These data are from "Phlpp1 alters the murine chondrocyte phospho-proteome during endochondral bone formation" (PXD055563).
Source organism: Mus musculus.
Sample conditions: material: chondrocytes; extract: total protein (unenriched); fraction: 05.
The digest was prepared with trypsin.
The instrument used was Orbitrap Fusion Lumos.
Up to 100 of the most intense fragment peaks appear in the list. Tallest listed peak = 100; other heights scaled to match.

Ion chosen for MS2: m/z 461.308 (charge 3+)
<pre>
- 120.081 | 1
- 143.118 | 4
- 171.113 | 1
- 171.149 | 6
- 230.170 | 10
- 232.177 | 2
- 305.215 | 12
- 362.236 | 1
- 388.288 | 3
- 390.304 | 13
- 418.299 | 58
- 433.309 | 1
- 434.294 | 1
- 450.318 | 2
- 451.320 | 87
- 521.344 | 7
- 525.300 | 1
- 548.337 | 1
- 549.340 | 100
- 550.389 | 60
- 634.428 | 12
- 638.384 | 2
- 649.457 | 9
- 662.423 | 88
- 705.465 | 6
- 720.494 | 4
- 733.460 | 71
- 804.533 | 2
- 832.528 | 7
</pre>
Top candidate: (tmtpro)-LMLAVVK(tmtpro) - very strong
Mods: a TMTpro tag on the N-terminus and a TMTpro tag on K7
Elemental formula: C52[13C]14H118N10[15N]4O14S
Calculated mass: 1380.9024 Da
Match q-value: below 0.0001
Observed mass: 1380.902 Da
Peaks accounted for: 451.32 is y1, 550.39 is y2, 649.46 is y3, 720.49 is y4, 418.30 is b1, 549.34 is b2, 662.42 is b3, 733.46 is b4, 832.53 is b5, 433.31 is y1-H2O, 434.29 is y1-NH3, 390.30 is a1, 521.34 is a2, 634.43 is a3, 705.47 is a4, 804.53 is a5, 143.12 is int AV-CO, 171.11 is int AV, 305.22 is tag ion